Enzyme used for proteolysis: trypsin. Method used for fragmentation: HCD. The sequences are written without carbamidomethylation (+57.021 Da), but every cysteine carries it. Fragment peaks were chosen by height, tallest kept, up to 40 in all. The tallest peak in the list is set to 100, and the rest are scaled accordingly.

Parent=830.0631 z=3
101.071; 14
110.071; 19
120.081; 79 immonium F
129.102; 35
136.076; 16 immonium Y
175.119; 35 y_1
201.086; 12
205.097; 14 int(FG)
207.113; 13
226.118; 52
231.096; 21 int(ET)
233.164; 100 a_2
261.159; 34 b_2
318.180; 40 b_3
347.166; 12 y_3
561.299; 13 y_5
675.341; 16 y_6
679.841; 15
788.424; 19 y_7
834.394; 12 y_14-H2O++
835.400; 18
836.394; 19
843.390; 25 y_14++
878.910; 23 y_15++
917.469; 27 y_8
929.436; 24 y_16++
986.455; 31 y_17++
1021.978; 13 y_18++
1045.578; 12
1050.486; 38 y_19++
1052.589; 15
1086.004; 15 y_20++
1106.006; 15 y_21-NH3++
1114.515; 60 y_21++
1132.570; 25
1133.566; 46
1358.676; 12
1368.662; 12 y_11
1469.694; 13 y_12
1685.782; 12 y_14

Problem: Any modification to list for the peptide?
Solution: None.

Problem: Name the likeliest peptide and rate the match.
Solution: IFGAGANTASETCYKELNTLGDR (confidence 0.99)

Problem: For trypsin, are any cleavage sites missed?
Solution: The count is 1, after K15.

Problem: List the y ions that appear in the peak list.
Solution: y1, y3, y5, y6, y7, y8, y11, y12, y14, y15, y16, y17, y18, y19, y20 and y21.

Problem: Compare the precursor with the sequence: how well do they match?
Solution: That is an error of -1.0 ppm, since the calculated m/z is 830.0639.

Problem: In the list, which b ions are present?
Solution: b2 and b3.